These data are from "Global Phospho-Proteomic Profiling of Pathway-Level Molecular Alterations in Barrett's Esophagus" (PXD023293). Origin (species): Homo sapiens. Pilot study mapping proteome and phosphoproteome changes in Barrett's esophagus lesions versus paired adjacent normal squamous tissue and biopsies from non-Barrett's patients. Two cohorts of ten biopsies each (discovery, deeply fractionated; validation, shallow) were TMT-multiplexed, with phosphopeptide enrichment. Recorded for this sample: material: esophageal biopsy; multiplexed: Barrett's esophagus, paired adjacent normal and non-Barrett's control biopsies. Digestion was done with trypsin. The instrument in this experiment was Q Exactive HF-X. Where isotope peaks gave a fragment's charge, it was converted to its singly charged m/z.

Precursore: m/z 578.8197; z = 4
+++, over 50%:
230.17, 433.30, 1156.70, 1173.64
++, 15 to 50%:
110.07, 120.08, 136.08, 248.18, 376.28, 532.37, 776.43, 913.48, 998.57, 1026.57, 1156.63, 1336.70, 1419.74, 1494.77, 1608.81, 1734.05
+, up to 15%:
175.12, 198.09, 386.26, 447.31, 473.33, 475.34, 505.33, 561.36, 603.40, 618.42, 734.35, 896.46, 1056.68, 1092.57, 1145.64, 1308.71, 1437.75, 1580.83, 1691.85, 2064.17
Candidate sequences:
1. [+229.1629]-QRFDHIFYTGNTAVGK[+229.1629]: 0.99
Theoretical neutral mass: 2311.2479 Da | Mass error: +0.8 ppm | Matched intensity: 76% | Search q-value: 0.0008 | Protein match: Aldehyde dehydrogenase family 3 member A2 (ALDH3A2, P51648) | Protein positions: 176-191 | Observed mass: 2311.250 Da
Marked peaks: 376.28 y1, 433.30 y2, 532.37 y3, 603.40 y4, 776.43 b4, 913.48 b5, 1026.57 b6, 1173.64 b7, 1336.70 b8, 1437.75 b9, 1494.77 b10, 1608.81 b11, 896.46 b5-NH3, 1419.74 b9-H2O, 1691.85 b12-H2O, 998.57 a6, 1145.64 a7, 1308.71 a8, 1156.63 parent 2+, 110.07 imm(H), 120.08 imm(F), 136.08 imm(Y), 230.17 intact tag